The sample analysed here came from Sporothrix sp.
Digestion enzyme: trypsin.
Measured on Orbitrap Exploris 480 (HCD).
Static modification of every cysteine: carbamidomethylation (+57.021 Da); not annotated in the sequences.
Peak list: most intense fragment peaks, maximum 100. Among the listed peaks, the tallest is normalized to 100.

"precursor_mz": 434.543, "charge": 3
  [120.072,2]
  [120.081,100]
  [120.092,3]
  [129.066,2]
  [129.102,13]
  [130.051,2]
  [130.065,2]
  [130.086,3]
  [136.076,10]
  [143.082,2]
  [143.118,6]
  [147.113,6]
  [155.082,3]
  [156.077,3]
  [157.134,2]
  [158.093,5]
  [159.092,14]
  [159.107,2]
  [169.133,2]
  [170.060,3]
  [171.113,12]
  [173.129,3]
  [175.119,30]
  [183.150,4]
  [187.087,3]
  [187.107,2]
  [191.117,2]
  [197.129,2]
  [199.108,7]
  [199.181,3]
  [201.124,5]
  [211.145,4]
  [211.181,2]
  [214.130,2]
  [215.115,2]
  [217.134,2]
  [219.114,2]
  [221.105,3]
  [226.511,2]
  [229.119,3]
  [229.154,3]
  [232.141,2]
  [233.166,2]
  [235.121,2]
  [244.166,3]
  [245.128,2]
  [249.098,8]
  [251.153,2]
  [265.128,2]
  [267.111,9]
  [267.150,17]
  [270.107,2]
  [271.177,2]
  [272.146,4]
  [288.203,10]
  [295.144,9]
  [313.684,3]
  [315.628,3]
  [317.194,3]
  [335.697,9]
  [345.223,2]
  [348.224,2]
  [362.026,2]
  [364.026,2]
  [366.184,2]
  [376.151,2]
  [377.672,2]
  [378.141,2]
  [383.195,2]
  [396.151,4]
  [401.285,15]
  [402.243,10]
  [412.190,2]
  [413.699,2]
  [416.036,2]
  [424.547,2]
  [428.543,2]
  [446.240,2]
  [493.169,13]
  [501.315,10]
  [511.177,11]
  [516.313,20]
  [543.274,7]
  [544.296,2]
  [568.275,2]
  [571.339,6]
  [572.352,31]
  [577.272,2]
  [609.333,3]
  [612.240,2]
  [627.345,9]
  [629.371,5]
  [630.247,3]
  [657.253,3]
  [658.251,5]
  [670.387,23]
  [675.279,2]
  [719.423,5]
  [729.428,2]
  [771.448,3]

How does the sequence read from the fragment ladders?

The precursor has m/z 434.543 and charge 3+, which gives a neutral mass of 1300.607 Da.

y series read C-terminus first; origin at water plus a proton (19.018):
y1 175.119: +156.101 = R
y2 288.203: +113.084 = L/I
y3 401.285: +113.082 = L/I
y4 516.313: +115.028 = D
Gap between the last y ion and the whole peptide (MH+): 785.30 = a gap, not read here

b fragments, read from the N-terminus, starting with one proton (1.007):
b2 267.111: +266.104 = a mass that would fit E + H
b3 396.151: +129.040 = E
b4 511.177: +115.026 = D
b5 658.251: +147.074 = F

The complement of y 516.313 lies 128.06 from b 658.251: Q

Together the steps give <266.104>EDFQDLLR, with each open stretch written as its mass. I and L are not distinguished.

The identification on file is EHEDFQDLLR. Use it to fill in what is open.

Gap 266.104 -> EH (266.102)
The whole peptide comes to 1300.605 Da, against 1300.607 measured.

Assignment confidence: 99%
Annotation: {"y_1+ +R": 175.119, "y_2+ +L": 288.203, "y_3+ +L": 401.285, "y_4+ +D": 516.313, "b_2+ +EH": 267.111, "b_3+ +E": 396.151, "b_4+ +D": 511.177, "b_5+ +F": 658.251, "y_1-NH3+": 158.093, "y_2-NH3+": 271.177, "y_5-NH3+": 627.345, "y_5-H2O++": 313.684, "b_2-H2O+": 249.098, "b_3-H2O+": 378.141, "b_4-H2O+": 493.169, "a_5+": 630.247, "parent-H2O+++": 428.543, "internal DL-CO": 201.124, "internal DL": 229.119, "immonium F": 120.081}
Probable co-eluting peptide: FFAVGLGR (2+), giving y_2+ 232.141, b_2+ 295.144, y_3+ 345.223, y_4+ 402.243, y_5+ 501.315, y_6+ 572.352, y_7+ 719.423